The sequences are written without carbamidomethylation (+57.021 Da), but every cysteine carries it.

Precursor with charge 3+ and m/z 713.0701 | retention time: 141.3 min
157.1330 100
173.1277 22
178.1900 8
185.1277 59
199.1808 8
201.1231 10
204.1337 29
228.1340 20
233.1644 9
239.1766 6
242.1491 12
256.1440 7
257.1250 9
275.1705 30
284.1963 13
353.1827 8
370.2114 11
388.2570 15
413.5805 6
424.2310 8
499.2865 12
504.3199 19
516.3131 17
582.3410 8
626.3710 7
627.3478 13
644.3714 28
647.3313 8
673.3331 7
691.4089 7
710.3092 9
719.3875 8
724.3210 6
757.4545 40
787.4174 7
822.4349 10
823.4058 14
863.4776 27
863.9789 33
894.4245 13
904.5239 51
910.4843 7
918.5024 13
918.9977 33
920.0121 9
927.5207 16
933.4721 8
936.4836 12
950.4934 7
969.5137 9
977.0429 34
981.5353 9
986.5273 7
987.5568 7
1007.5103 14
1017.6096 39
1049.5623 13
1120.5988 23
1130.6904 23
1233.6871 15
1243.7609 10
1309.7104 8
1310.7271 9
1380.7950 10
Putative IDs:
#1 ALVQTEDHLLLFLQQLAGK: 0.99
Modified residues: none
Calculated mass: 2136.1943 Da
Backbone bonds with an ion: 13 of 18
From protein: ER membrane protein complex subunit 1 (EMC1, Q8N766)
Position in protein: 421-439
Organism: Homo sapiens
Peak assignments: 157.1330 (a2+), 185.1277 (b2+), 204.1337 (y2+), 228.1340 (int(VQ)), 242.1491 (int(LQ)), 257.1250 (int(QQ)), 275.1705 (y3+), 284.1963 (b3+), 388.2570 (y4+), 499.2865 (y5-NH3+), 516.3131 (y5+), 627.3478 (y6-NH3+), 644.3714 (y6+), 757.4545 (y7+), 863.4776 (y15++), 863.9789 (y15++ 13C), 894.4245 (b8+), 904.5239 (y8+), 918.5024 (y16-H2O++), 918.9977 (y16-NH3++), 977.0429 (y17++), 1007.5103 (b9+), 1017.6096 (y9+), 1120.5988 (b10+), 1130.6904 (y10+), 1233.6871 (b11+)

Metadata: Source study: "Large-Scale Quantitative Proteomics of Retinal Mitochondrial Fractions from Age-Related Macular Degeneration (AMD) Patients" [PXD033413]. This sample is of Homo sapiens origin. The sample: material: retinal pigment epithelium, organelle-enriched fraction; clinical group: no AMD (Minnesota Grading System stage 1). Proteolysis was carried out with trypsin. MS/MS acquired on Orbitrap Fusion Lumos.